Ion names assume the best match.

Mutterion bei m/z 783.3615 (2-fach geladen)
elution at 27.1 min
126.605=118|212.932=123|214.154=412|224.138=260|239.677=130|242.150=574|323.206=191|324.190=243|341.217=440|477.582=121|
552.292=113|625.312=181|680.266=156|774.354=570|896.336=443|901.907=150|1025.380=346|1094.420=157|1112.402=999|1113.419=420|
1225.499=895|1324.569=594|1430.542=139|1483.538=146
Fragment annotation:
  680.266 y5
  896.336 y7 +SE
  1025.380 y8 +E
  1112.402 y9 +S
  1225.499 y10 +L
  1324.569 y11 +V
  242.150 b2 +QL
  341.217 b3 +V
  224.138 b2-H2O
  323.206 b3-H2O
  324.190 b3-NH3
  214.154 a2
  774.354 p-H2O 2+
Candidate sequences:
* QLVLSESEESEC[Carbamidomethyl]R - 0.99
PTMs: carbamidomethylation on C12 | Formula: C62H104N18O27S | Share of listed intensity explained: 77% | Cleavages seen: 6 of 12 | Protein match: Semaphorin-2A (mab-20, Q95XP4) | Location: 76-88 | Species: Caenorhabditis elegans | Measured neutral mass: 1564.708 Da

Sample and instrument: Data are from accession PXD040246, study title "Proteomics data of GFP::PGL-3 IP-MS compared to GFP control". The sample analysed here came from Caenorhabditis elegans. Immunoprecipitation-mass spectrometry was used to identify protein components of PGL granules in heat-stressed Caenorhabditis elegans embryos. GFP::PGL-3 was pulled down with GFP-Trap beads from extracts of embryos grown at 26 °C and compared with a GFP-only control pull-down. Experimental condition: material: embryos; treatment: heat stress (26 °C); extract: GFP-Trap immunoprecipitation. Digested with trypsin. Acquired on Orbitrap Exploris 480 with HCD.